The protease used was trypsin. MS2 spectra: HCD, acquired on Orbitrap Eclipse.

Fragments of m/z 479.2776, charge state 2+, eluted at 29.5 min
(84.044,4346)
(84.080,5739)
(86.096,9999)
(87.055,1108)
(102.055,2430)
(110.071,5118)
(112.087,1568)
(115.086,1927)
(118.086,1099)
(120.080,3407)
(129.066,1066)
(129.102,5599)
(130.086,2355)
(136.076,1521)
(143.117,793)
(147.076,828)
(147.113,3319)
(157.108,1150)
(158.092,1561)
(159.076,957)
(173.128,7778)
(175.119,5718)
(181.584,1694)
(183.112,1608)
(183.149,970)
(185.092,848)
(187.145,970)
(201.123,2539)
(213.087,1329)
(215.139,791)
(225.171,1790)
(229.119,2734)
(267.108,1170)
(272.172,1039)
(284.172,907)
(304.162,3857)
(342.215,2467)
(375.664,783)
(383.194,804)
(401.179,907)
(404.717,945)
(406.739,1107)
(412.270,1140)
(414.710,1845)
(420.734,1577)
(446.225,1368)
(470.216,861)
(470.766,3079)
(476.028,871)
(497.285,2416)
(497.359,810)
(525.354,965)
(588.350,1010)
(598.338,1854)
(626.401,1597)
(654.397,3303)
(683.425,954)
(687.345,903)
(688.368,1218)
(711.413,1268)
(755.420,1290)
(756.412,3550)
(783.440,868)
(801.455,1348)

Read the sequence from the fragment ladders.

Since the precursor at m/z 479.2776 has charge 2+, its neutral mass is 956.541 Da.

Start at 19.018 (water plus a proton) and follow the y series from the C-terminus:
y1 175.119: +156.101 = R
y2 304.162: +129.043 = E
y? 688.368: +384.206 = an unread stretch
y? 801.455: +113.087 = L/I
Last y -> MH+ (whole peptide): 156.09 = R

b ladder as read from the N-terminus, with a proton (1.007) as the base:
b? 412.270: +411.263 = an unread stretch
b? 525.354: +113.084 = L/I
b? 654.397: +129.043 = E
b? 783.440: +129.043 = E
(MH+ - H2O) less the final b ion: 156.10 = R

Between the cleavages of b 412.270 and y 688.368, by the precursor mass: 142.08 = possibly A + A

That gives RL[142.08 Da]LEER; these steps do not settle the rest. Each L may be isoleucine.

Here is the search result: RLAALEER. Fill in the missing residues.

142.08 Da is AA, whose residues add up to 142.074.
Its calculated mass is 956.540 Da, and the precursor gives 956.541.

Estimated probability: 0.99
Fragment annotation: 84.044 [imm. E-H2O], 86.096 [imm. L/I], 102.055 [imm. E], 112.087 [imm. R-NH3], 157.108 [y1-H2O], 158.092 [y1-NH3], 175.119 [y1], 304.162 [y2], 412.270 [b4], 470.766 [p-NH3^2], 497.359 [a5], 525.354 [b5], 626.401 [a6], 654.397 [b6], 688.368 [y6], 783.440 [b7], 801.455 [y7]